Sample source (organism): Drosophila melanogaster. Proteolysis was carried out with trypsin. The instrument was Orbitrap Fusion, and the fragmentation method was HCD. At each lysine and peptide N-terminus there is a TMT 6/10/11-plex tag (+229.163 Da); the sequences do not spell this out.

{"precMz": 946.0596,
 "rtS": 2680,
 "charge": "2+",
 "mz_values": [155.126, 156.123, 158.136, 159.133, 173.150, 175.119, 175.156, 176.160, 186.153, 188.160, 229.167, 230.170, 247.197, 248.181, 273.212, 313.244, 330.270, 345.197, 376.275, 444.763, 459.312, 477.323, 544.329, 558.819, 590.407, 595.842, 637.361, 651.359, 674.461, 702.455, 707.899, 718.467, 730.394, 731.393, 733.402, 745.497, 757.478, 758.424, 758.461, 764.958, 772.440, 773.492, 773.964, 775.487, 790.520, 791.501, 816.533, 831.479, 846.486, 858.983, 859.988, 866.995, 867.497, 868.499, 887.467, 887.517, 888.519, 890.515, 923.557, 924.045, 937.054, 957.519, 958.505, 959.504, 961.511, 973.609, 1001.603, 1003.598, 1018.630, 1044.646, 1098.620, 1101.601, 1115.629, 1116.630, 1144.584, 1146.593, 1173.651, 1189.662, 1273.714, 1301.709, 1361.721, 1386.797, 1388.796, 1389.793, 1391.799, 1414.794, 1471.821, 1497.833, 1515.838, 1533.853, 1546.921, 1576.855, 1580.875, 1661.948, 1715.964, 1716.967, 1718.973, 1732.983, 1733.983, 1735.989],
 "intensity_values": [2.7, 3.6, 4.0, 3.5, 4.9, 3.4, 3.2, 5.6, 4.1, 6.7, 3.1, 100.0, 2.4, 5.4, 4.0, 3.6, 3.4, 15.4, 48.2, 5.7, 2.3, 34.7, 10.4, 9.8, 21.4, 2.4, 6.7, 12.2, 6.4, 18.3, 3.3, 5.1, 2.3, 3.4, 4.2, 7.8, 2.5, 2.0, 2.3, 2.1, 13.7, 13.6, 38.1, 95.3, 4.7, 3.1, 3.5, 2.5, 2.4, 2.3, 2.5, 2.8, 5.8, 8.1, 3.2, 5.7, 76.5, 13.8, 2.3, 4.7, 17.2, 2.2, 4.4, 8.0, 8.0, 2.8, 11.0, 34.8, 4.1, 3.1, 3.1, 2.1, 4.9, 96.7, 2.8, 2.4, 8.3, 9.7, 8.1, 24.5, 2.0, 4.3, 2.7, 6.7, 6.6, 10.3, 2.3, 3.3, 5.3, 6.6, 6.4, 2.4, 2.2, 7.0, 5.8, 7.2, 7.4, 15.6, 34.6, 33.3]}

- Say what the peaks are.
  - 376.275: y1
- 477.323: y2
- 590.407: y3
- 718.467: y4
- 775.487: y5
- 890.515: y6
- 1003.598: y7
- 1189.662: y9
- 1546.921: y10
- 773.964: y10^2
- 345.197: b1
- 702.455: b2
- 773.492: b3
- 888.519: b4
- 1001.603: b5
- 1116.630: b6
- 558.819: b6^2
- 1173.651: b7
- 1301.709: b8
- 651.359: b8^2
- 1414.794: b9
- 707.899: b9^2
- 1515.838: b10
- 758.424: b10^2
- 459.312: y2-18
- 757.478: y5-18
- 758.461: y5-17
- 1101.601: y8-17
- 764.958: y10-18^2
- 1098.620: b6-18
- 1497.833: b10-18
- 674.461: a2
- 745.497: a3
- 973.609: a5
- 1273.714: a8
- 1386.797: a9
- 937.054: precursor-18^2
- 544.329: internal-KAD
- 230.170: tag ion

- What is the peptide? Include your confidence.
  DKADLDGQLTK
Assignment confidence: secure, 99%

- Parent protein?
  Thioredoxin-2 (Trx2, Q9V429), residues 7 to 17.

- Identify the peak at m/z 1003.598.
  The ion at m/z 1003.598 is y7, corresponding to the last 7 residues (LDGQLTK), charge 1+.

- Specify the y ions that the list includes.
  y1, y2, y3, y4, y5, y6, y7, y9 and y10.

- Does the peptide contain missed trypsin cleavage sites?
  After K2; 1 in total.